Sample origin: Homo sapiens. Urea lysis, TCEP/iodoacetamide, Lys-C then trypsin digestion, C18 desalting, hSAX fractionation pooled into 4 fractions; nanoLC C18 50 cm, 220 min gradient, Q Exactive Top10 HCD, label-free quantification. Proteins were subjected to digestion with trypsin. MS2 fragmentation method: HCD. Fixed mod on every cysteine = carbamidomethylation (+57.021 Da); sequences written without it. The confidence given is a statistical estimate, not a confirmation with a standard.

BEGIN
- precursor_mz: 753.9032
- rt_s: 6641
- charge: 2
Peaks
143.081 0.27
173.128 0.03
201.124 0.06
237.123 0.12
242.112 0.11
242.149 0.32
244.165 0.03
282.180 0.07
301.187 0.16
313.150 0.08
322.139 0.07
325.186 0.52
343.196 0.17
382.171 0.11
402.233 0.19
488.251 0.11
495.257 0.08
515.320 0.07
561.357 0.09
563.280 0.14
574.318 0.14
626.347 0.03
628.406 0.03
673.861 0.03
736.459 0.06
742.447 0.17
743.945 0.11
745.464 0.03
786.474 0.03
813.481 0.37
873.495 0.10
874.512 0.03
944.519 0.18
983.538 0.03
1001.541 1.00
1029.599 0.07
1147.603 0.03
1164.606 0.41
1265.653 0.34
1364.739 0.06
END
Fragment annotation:
ion	m/z
y10	1001.541
b3-H2O	325.186
y11	1164.606
y8	813.481
y12	1265.653
b2	242.149
b1	143.081
y4	402.233
y9	944.519
b3	343.196
y7	742.447
y3	301.187
b5	563.280
b4-H2O	488.251
internal TYG	322.139
y5	515.320
internal VT	201.124
internal VT-CO	173.128
y2	244.165
y6	628.406
y13-H2O(2+)	673.861
y10-H2O	983.538
Top candidate: [Carbamyl]-VVTYGMANLLTGPK
Match probability: 99%
PTMs: carbamylation on the N-terminus
Molecular formula: C67H111N17O20S
Calculated monoisotopic mass: 1505.7912 Da
Precursor error: +0.4 ppm
Backbone bonds with an ion: 12 of 13
Protein match: Synaptic vesicle membrane protein VAT-1 homolog (VAT1, Q99536)
Residues whose order the peaks leave open: P13-K14